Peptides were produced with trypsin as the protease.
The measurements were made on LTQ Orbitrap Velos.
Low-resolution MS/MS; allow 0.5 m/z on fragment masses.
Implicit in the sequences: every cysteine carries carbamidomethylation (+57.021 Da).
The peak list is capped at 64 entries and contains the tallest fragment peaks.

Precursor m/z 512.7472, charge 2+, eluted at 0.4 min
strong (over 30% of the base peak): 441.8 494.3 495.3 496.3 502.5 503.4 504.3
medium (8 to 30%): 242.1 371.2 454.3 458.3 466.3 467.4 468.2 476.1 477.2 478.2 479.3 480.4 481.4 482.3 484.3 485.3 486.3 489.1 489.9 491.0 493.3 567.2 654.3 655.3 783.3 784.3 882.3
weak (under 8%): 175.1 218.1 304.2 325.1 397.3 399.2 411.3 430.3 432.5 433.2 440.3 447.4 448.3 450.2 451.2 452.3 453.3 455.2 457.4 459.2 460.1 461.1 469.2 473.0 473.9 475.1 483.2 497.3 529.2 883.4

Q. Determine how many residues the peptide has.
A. Length: 10 residues.

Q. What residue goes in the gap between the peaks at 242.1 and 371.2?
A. Observed 129.1, residue mass 129.0, matched to glutamate (E).

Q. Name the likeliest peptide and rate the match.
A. AAVESAYDAK
Match probability: 0.99
Other possibilities: none

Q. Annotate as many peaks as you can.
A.
m/z 503.4: precursor-H2O(2+)
m/z 441.8: y8(2+)
m/z 496.3: y4
m/z 783.3: y7
m/z 654.3: y6
m/z 882.3: y8
m/z 784.3: y7 isotope
m/z 371.2: b4
m/z 478.2: y4-H2O
m/z 477.2: y9(2+)
m/z 458.3: b5
m/z 655.3: y6 isotope
m/z 242.1: b3
m/z 567.2: y5
m/z 440.3: b5-H2O
m/z 497.3: y4 isotope
m/z 883.4: y8 isotope
m/z 218.1: y2
m/z 529.2: b6

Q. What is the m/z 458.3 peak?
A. Identity of m/z 458.3: b5 - the first 5 residues (AAVES), charge 1+.

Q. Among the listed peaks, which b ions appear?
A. b3, b4, b5 and b6.

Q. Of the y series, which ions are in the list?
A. y2, y4, y5, y6, y7, y8 and y9.